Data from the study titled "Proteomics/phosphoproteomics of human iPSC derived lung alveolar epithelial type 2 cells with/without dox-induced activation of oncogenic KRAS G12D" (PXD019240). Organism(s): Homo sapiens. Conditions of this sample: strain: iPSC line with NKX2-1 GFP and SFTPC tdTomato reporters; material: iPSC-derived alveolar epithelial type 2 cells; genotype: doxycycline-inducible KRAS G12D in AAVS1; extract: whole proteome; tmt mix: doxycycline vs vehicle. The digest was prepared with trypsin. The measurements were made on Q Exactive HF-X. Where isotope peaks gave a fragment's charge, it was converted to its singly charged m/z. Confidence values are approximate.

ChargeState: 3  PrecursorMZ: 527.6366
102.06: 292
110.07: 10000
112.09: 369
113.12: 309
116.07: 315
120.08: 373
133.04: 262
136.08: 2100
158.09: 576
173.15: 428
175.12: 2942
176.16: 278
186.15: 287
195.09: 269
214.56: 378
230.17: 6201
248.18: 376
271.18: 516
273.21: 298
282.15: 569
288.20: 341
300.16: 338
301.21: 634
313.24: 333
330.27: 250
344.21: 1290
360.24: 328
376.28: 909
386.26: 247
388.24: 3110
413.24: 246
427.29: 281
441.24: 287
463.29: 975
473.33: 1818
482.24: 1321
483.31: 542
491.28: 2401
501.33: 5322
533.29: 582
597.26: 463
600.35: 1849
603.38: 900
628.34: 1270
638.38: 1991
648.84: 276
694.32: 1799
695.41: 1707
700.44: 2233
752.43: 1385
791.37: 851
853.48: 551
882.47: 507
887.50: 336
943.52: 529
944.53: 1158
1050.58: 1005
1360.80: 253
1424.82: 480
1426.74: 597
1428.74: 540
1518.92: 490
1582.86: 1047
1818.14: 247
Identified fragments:
- 110.07: H immonium
- 230.17: whole tag
- 501.33: b3+
- 388.24: b2+
- 175.12: y1+
- 700.44: y6+
- 638.38: b4+
- 473.33: a3+
- 695.41: b5+
- 752.43: b6+
- 603.38: y5+
- 301.21: b1+
- 158.09: y1-NH3+
- 282.15: internal-PTT-H2O
- 483.31: b3-H2O+
- 943.52: y9+
- 271.18: y2-NH3+
- 112.09: R-NH3 immonium
- 288.20: y2+
- 300.16: internal-PTT
- 360.24: a2+
- 273.21: a1+
- 102.06: E immonium
- 441.24: b7++
- 195.09: internal-HG
- 413.24: internal-PTTI
Likeliest peptide: (tmt)-ASLHGGEPTTIIR (prob. 99%)
Calculated mass: 1579.8885 Da | Explained intensity: 61% | Bonds covered: 10 of 12 | Taxon: Homo sapiens | Precursor neutral mass: 1579.888 Da